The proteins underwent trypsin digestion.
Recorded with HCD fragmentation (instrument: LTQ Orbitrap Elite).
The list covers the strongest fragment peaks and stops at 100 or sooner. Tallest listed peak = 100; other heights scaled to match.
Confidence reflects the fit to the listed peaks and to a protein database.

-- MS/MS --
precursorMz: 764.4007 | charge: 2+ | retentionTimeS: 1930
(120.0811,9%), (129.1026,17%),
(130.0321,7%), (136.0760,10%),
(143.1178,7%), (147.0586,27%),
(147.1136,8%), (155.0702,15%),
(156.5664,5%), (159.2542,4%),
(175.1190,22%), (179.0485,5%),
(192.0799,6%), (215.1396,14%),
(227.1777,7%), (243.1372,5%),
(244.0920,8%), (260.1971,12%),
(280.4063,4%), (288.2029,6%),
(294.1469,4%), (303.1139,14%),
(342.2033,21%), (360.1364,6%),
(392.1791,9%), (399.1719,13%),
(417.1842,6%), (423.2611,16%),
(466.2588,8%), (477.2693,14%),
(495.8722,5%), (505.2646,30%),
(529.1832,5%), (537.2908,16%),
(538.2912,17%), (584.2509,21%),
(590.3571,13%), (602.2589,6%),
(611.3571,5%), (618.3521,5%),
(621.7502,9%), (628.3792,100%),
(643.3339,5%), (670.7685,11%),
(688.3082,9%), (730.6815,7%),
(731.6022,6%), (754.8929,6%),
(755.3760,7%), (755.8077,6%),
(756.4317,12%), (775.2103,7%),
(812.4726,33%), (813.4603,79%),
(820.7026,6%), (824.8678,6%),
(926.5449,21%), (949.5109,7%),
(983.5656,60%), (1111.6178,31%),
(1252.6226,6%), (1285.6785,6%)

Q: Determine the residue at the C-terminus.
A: Arginine (R).

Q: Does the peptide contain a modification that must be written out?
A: Yes, namely propionamide on C3.

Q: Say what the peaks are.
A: y1 at 175.1190, y2 at 288.2029, y6 at 628.3792, y7 at 756.4317, y8 at 813.4603, y9 at 926.5449, y10 at 983.5656, y11 at 1111.6178, y12 at 1285.6785, y12^2 at 643.3339, b2 at 243.1372, b3 at 417.1842, b5 at 602.2589, y6-NH3 at 611.3571, b3-H2O at 399.1719, b5-H2O at 584.2509, a2 at 215.1396, internal C[Propionamide]Q at 303.1139, internal C[Propionamide]QG at 360.1364

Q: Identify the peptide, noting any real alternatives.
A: ELC[Propionamide]QGLGQPGSVLR
Assignment confidence: 0.90
Next best: -

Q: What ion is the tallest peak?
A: The m/z 628.3792 peak is y6, meaning the last 6 residues (PGSVLR), charge 1+.

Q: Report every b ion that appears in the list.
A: b2, b3 and b5.

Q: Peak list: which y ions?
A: y1, y2, y6, y7, y8, y9, y10, y11 and y12.

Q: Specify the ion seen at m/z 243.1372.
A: It is b2 at m/z 243.1372: the first 2 residues (EL), charge 1+.